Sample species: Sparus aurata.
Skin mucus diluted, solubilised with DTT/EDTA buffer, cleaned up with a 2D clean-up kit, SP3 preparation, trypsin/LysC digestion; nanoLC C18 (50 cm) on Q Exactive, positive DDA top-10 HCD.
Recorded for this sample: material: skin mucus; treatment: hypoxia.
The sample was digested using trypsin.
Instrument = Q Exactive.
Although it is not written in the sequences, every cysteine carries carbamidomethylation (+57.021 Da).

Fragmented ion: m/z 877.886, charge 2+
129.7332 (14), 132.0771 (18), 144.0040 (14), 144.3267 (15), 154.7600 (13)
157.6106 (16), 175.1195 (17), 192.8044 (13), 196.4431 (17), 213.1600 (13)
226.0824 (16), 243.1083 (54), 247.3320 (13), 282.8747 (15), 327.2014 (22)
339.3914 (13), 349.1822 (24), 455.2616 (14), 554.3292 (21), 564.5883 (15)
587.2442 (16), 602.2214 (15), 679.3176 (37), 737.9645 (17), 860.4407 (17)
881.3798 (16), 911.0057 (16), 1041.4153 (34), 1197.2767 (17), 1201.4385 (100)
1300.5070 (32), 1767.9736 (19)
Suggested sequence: VLNQVCCSDGCISSR
Est. probability: 0.99
PTMs: only the fixed ones | Elemental formula: C67H115N23O26S3 | Calculated mass: 1753.7546 Da | Matched intensity: 55% | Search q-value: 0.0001 | Organism: Sparus aurata | Residues the ladder does not order: V1-L2, S8-D9, G10-I12
Matched peaks:
y1: 175.12
b2: 213.16
internal NQ: 243.11
b3: 327.20
y3: 349.18
b4: 455.26
b5: 554.33
y6: 679.32
y8: 881.38
y9: 1041.42
y10: 1201.44
y11: 1300.51